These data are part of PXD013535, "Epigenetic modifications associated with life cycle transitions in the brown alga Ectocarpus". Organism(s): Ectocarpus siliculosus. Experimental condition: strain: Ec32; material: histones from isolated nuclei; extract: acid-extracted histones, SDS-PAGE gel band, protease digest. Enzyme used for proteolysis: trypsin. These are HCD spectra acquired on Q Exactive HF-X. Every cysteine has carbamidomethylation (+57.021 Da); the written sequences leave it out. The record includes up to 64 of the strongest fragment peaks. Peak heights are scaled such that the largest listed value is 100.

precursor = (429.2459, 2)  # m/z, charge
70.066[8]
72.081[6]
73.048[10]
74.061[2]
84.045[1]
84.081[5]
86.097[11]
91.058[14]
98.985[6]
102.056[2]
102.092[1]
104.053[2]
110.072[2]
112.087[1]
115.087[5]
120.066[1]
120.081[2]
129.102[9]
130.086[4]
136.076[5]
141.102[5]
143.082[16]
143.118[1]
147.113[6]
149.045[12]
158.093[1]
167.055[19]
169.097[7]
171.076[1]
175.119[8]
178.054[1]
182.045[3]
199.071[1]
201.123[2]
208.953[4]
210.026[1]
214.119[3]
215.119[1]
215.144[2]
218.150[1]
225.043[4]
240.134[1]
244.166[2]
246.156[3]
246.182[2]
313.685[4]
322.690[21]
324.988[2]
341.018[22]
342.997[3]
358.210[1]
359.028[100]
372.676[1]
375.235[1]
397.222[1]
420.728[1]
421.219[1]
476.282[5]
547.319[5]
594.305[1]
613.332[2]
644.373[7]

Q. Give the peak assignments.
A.
322.690 → y6++
143.082 → b2+
175.119 → y1+
70.066 → immonium P
644.373 → y6+
72.081 → immonium V
547.319 → y5+
476.282 → y4+
115.087 → a2+
313.685 → y6-H2O++
214.119 → b3+
74.061 → immonium T
112.087 → immonium R-NH3
358.210 → y7++
158.093 → y1-NH3+
375.235 → y3+
240.134 → internal AAP
420.728 → p-NH3++

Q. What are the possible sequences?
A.
1) AAAPATTVR | high

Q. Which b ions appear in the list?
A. b2 and b3.

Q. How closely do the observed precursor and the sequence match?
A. The error is +0.7 ppm, given a calculated m/z of 429.2456.

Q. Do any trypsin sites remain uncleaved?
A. None.